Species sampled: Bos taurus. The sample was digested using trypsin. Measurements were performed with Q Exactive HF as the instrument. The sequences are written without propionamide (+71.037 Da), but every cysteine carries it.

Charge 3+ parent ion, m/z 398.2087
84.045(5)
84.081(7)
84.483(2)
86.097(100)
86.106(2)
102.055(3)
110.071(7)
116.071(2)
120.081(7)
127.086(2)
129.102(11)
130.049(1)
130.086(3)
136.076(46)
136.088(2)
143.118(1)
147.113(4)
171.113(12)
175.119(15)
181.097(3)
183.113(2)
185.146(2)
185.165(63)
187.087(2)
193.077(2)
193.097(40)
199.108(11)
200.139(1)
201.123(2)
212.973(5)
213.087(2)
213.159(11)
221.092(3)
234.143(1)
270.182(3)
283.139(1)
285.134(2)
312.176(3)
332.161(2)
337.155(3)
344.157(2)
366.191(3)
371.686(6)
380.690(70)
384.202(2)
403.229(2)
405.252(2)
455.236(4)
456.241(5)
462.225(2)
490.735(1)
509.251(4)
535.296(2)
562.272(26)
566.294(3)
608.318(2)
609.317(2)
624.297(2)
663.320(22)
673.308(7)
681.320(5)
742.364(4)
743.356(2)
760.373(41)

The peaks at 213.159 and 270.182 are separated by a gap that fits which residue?
Here the gap is 57.023, a match for glycine (G) with its residue mass of 57.021.

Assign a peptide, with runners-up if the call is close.
LVGYPTYSHR, firm, 99%

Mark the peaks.
175.119,y1 +R
312.176,y2 +H
562.272,y4 +YS
663.320,y5 +T
332.161,y5(2+)
760.373,y6 +P
380.690,y6(2+)
462.225,y7(2+) +Y
490.735,y8(2+) +G
213.159,b2 +LV
270.182,b3 +G
742.364,y6-18
743.356,y6-17
371.686,y6-18(2+)
185.165,a2
171.113,internal-PT-28
181.097,internal-PT-18
193.097,internal-GY-28
199.108,internal-PT
221.092,internal-GY
86.097,imm. L/I
110.071,imm. H
136.076,imm. Y

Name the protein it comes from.
Mitochondrial intermediate peptidase (MIPEP, A0AAA9SQY1), residues 427 to 436.

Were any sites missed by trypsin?
No, none.

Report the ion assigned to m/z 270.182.
m/z 270.182: b3, the first 3 residues (LVG), charge 1+.

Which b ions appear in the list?
b2 and b3.